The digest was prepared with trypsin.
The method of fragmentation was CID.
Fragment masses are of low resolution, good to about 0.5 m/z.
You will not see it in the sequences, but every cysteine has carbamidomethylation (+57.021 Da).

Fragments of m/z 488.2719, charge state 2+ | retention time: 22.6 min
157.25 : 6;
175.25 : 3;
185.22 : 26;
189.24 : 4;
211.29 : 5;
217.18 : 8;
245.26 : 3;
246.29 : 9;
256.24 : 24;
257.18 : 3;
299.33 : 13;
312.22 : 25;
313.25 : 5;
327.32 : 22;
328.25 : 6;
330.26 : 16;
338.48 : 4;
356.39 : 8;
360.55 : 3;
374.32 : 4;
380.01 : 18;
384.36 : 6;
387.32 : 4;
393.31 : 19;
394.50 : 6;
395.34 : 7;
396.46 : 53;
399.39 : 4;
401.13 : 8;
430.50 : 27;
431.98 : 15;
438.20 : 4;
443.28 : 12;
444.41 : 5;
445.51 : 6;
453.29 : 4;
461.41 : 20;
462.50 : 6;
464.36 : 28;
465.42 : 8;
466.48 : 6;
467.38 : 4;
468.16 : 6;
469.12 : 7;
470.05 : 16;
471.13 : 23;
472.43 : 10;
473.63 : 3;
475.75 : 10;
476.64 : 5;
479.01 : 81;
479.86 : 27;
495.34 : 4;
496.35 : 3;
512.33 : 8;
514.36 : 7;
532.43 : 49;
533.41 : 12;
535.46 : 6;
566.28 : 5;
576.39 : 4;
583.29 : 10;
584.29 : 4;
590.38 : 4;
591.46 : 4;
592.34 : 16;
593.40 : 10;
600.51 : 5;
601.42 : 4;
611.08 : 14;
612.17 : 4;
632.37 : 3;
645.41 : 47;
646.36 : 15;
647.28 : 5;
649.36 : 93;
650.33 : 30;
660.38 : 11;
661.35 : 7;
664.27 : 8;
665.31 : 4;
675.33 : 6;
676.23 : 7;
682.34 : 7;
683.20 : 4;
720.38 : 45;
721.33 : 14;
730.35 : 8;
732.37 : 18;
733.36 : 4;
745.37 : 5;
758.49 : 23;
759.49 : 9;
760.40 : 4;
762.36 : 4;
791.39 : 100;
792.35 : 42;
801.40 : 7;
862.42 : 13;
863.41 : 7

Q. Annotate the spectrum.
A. 175.25 is y1, 246.29 is y2, 393.31 is y3, 464.36 is y4, 592.34 is y5, 649.36 is y6, 720.38 is y7, 791.39 is y8, 396.46 is y8^2, 862.42 is y9, 431.98 is y9^2, 185.22 is b2, 256.24 is b3, 327.32 is b4, 384.36 is b5, 512.33 is b6, 583.29 is b7, 801.40 is b9, 632.37 is y6-NH3, 495.34 is b6-NH3, 299.33 is a4, 479.01 is parent-H2O^2, 394.50 is y3 13C, 465.42 is y4 13C, 584.29 is b7 13C, 650.33 is y6 13C, 721.33 is y7 13C, 792.35 is y8 13C, 863.41 is y9 13C

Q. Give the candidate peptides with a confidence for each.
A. IAAAGQAFAR 0.99

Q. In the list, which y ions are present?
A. y1, y2, y3, y4, y5, y6, y7, y8 and y9.

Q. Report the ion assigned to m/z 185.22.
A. At m/z 185.22: b2, corresponding to the first 2 residues (IA), charge 1+.

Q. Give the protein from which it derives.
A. Glycosyl transferase CAP10 domain-containing protein (CHLRE_08g380650v5, A0A2K3DI04), residues 655 to 664.

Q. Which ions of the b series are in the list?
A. b2, b3, b4, b5, b6, b7 and b9.